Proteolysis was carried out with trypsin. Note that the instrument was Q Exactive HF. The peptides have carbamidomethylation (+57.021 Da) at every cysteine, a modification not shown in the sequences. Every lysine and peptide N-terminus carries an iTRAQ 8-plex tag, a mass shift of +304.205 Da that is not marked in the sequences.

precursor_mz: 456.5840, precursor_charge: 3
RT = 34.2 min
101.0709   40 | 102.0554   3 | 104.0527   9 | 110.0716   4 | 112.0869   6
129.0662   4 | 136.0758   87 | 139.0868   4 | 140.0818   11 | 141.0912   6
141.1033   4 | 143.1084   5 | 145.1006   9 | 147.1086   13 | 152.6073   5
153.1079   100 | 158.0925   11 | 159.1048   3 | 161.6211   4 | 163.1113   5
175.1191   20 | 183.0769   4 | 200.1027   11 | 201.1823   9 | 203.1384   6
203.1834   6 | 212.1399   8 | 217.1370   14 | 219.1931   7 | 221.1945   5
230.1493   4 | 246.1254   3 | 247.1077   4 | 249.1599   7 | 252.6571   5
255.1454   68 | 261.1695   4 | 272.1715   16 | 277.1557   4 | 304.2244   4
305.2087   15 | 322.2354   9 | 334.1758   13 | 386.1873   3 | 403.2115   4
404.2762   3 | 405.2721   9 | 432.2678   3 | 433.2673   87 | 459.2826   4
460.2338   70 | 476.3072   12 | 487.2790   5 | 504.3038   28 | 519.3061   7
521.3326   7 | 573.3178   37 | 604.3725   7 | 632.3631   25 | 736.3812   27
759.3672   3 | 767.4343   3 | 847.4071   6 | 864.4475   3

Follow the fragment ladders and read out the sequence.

The precursor ion at m/z 456.5840 carries charge 3+, so its neutral mass is 1366.730 Da.

Starting from water plus a proton (19.018), the y series reads from the C-terminus:
y1 175.1191: +156.1013 = R
y2 272.1715: +97.0524 = P
y3 403.2115: +131.0400 = M
y4 460.2338: +57.0223 = G
y5 573.3178: +113.0840 = L/I
y6 736.3812: +163.0634 = Y
y7 864.4475: +128.0663 = Q
Mass difference, last y ion to MH+: 503.29 = a mass that would fit A + Q, after taking off the terminal +304.21

The b ladder begins at 1.007 (a proton) and is read from the N-terminus:
b1 433.2673: +432.2600 = Q with the terminal +304.21
b2 504.3038: +71.0365 = A
b3 632.3631: +128.0593 = Q

The peptide in the match is QAQYLGMPR, at 1366.733 Da by calculation. Telling L from I takes more than these masses.

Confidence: near certain
Annotation:
101.0709,imm(Q)
104.0527,imm(M)
112.0869,imm(R-NH3)
136.0758,imm(Y)
158.0925,y1-NH3
175.1191,y1
200.1027,int AQ
249.1599,int YL-CO
255.1454,y2-NH3
272.1715,y2
277.1557,int YL
334.1758,int YLG
386.1873,y3-NH3
403.2115,y3
405.2721,a1
433.2673,b1
460.2338,y4
487.2790,b2-NH3
504.3038,b2
573.3178,y5
604.3725,a3
632.3631,b3
736.3812,y6
847.4071,y7-NH3
864.4475,y7